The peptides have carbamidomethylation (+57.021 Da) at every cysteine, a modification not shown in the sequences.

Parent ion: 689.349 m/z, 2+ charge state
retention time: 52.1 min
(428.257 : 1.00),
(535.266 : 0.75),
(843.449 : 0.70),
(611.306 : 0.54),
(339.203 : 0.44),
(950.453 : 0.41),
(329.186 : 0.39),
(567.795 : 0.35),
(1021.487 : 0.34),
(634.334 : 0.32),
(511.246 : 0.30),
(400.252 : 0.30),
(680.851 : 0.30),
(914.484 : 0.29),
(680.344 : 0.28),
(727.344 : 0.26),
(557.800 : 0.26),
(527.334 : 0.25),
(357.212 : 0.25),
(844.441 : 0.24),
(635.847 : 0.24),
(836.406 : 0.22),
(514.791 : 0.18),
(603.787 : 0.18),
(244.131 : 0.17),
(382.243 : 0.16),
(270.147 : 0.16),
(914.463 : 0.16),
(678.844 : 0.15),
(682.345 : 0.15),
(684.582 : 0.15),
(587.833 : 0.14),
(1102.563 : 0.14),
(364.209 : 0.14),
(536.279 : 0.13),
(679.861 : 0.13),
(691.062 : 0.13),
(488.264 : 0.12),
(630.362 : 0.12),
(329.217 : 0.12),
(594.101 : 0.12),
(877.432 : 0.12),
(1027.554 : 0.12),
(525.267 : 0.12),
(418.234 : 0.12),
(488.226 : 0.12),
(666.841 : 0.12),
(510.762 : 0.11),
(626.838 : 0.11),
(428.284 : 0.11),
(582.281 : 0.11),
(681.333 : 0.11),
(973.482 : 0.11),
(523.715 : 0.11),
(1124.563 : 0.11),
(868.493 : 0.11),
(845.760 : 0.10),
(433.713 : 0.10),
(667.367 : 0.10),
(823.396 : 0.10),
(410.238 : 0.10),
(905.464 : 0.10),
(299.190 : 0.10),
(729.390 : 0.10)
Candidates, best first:
- GVSLANW[Dioxidation]VCLAR	less likely
Peak assignments: 428.257 (b5), 611.306 (y10 2+), 339.203 (b4-H2O), 950.453 (y7), 567.795 (y9 2+), 1021.487 (y8), 511.246 (y8 2+), 400.252 (a5), 680.851 (p-NH3 2+), 680.344 (p-H2O 2+), 357.212 (b4), 836.406 (y6), 244.131 (b3), 329.217 (a4), 525.267 (b6-NH3), 410.238 (b5-H2O)

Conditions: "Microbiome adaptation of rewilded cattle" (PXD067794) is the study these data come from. The sample under study is from Bos taurus. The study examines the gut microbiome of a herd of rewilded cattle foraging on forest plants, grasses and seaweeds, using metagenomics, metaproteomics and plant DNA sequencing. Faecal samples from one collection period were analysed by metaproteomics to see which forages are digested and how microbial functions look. Recorded for this sample: material: feces; setting: rewilded free-ranging herd, forest and coastal foraging; extract: microbial cell protein, in-gel tryptic digest. The peptides result from digestion with trypsin. Instrument for these spectra: timsTOF Pro.